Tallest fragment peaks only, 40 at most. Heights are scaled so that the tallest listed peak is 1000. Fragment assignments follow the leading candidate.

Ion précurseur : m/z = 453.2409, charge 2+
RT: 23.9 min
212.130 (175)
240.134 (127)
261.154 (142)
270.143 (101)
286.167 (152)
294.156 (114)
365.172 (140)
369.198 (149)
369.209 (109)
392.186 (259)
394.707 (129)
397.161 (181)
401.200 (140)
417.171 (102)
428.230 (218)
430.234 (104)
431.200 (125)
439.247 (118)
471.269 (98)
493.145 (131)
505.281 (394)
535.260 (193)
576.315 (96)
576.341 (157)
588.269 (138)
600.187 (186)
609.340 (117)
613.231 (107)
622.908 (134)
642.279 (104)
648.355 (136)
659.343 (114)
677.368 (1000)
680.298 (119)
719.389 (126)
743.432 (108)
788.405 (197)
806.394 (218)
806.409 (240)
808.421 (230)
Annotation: 261.154 [y_2]; 505.281 [y_4]; 576.315 [y_5]; 677.368 [y_6]; 806.409 [y_7]; 401.200 [b_4]; 659.343 [y_6-H2O]; 788.405 [y_7-H2O]; 394.707 [y_7-H2O(2+)]
Hits:
* VETALMNK | secure, 99%
Modified residues: none | Molecular formula: C38H68N10O13S | Calculated mass: 904.4688 Da | Precursor error: -1.7 ppm | Share of listed intensity explained: 35% | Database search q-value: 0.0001 | From protein: Uncharacterized protein (NEF87_004038, A0ABY6HW53) | Protein positions: 26-33 | Species: Candidatus Lokiarchaeum | Neutral mass: 904.467 Da

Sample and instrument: organism=Candidatus Lokiarchaeum ossiferum. Sample details: material: formaldehyde-crosslinked cell lysate; treatment: anti-Lokiactin antibody pull-down; extract: immunoprecipitation, on-bead digest. Protease used: trypsin. Measurements were performed with timsTOF HT as the instrument.